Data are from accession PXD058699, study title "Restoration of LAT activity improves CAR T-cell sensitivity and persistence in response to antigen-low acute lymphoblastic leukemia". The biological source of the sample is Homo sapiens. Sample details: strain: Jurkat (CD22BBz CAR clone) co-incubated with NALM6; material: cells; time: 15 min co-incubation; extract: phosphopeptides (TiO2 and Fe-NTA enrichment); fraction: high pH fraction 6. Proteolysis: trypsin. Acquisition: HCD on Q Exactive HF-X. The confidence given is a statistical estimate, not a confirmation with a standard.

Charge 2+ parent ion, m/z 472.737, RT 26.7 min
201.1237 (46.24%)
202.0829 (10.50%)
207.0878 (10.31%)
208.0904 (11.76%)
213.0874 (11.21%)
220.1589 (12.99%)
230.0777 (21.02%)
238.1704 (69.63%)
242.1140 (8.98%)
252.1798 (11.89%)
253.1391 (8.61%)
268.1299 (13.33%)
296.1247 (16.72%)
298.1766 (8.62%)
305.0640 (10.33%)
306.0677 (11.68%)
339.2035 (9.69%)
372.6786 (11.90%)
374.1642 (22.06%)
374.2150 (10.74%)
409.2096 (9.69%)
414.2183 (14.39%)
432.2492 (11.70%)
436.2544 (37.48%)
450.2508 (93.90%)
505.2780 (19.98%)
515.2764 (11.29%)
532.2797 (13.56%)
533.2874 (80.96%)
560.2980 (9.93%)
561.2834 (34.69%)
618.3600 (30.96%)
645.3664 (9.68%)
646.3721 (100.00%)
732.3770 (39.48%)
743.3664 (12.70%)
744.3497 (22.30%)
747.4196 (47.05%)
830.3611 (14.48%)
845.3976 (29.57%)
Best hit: VTLT[Phospho]PDSK[Label:2H(4)] (confidence 99%)
Modified residues: phosphorylation on T4 and a SILAC label on K8; Formula: C37H62[2H]4N9O17P; Monoisotopic mass: 943.4565 Da; Matched intensity: 55%; Bond coverage: 4 of 7; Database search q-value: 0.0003; Organism: Homo sapiens; Order taken from the database: L3-T4, P5-D6, S7-K8
Ion assignments: 201.1237 b2 | 213.0874 int PD | 220.1589 y2-H2O | 238.1704 y2 | 372.6786 y6^2+ | 374.2150 y7-H3PO4^2+ | 450.2508 y4 | 533.2874 y5-H3PO4 | 646.3721 y6-H3PO4 | 744.3497 y6 | 747.4196 y7-H3PO4 | 845.3976 y7